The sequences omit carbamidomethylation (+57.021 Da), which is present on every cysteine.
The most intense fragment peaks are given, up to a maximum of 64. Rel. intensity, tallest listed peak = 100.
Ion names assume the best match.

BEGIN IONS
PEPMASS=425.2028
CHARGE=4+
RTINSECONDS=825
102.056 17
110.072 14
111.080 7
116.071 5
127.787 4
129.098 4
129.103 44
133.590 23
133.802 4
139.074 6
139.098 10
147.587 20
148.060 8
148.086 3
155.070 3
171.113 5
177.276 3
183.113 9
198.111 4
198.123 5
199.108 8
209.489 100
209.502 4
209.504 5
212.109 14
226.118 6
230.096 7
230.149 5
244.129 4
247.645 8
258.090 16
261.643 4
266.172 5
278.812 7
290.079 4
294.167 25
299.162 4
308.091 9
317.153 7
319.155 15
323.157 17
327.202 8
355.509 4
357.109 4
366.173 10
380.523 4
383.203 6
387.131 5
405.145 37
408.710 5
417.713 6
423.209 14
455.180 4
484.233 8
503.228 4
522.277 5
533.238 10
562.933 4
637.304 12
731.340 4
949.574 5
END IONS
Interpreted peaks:
m/z 148.060: y1
m/z 308.091: y2
m/z 405.145: y3
m/z 533.238: y4
m/z 731.340: y6
m/z 366.173: y6^2
m/z 294.167: b2
m/z 147.587: b2^2
m/z 423.209: b3
m/z 212.109: b3^2
m/z 522.277: b4
m/z 261.643: b4^2
m/z 637.304: b5
m/z 319.155: b5^2
m/z 383.203: b6^2
m/z 484.233: b8^2
m/z 323.157: b8^3
m/z 355.509: b9^3
m/z 290.079: y2-H2O
m/z 387.131: y3-H2O
m/z 139.074: b2-NH3^2
m/z 417.713: b7-H2O^2
m/z 266.172: a2
m/z 171.113: int PT-CO
m/z 199.108: int PT
m/z 230.096: int PC-CO
m/z 230.149: int TK
m/z 244.129: int DK
m/z 258.090: int PC
m/z 327.202: int PTK
m/z 102.056: imm(E)
m/z 110.072: imm(H)
Best candidate: RHEVDKSDPTKPCE
ID confidence: 99%
Not ruled out: none
Formula: C69H112N22O26S | Calculated mass: 1696.7839 Da | Source protein: Uncharacterized protein (BOX15_Mlig017599g1, A0A267EEH9) | Order not shown by the fragments: R1-H2, S7-D8

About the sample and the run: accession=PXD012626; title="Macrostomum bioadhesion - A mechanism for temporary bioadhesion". Source organism: Macrostomum lignano. The sample: strain: DV1. Enzyme used for proteolysis: trypsin. Peptides were fragmented with HCD and the spectra were recorded on Q Exactive.